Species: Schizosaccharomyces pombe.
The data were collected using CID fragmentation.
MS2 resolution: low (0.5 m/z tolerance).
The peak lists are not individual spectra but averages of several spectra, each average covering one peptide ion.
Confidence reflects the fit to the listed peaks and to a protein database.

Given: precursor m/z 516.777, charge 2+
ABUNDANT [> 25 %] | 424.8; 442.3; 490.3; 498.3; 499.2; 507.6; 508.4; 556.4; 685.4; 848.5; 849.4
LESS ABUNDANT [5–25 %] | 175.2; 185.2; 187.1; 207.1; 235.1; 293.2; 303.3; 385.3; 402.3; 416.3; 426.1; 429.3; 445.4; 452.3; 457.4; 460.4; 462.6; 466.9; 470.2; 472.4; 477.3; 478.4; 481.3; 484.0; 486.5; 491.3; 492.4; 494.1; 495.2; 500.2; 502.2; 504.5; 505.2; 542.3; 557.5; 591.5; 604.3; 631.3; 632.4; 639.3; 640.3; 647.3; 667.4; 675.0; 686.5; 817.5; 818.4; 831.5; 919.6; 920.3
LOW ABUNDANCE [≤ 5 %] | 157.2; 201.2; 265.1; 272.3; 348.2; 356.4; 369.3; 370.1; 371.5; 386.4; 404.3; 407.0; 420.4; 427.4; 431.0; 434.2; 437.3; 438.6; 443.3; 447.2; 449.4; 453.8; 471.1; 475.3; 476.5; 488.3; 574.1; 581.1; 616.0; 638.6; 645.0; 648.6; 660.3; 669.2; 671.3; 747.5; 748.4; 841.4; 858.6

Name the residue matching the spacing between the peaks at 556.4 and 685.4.
The peaks are 129.0 apart, matching glutamate (E) with residue mass 129.0.

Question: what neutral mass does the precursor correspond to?
Evaluating 2 × (m/z − 1.00728) gives 1031.539 Da.

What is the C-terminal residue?
Arginine, R.

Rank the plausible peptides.
IAYENGPLR - 99%

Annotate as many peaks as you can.
175.2,y1
185.2,b2
348.2,b3
385.3,y3
386.4,y3 iso1
424.8,y7++
442.3,y4
443.3,y4 iso1
477.3,b4
507.6,precursor-H2O++
556.4,y5
557.5,y5 iso1
631.3,b6-NH3
667.4,y6-H2O
685.4,y6
686.5,y6 iso1
831.5,y7-NH3
848.5,y7
849.4,y7 iso1
919.6,y8

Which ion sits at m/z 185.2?
Identity of m/z 185.2: b2 - the first 2 residues (IA), charge 1+.

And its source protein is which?
Protein cft1 (cft1, O74733), residues 481 to 489.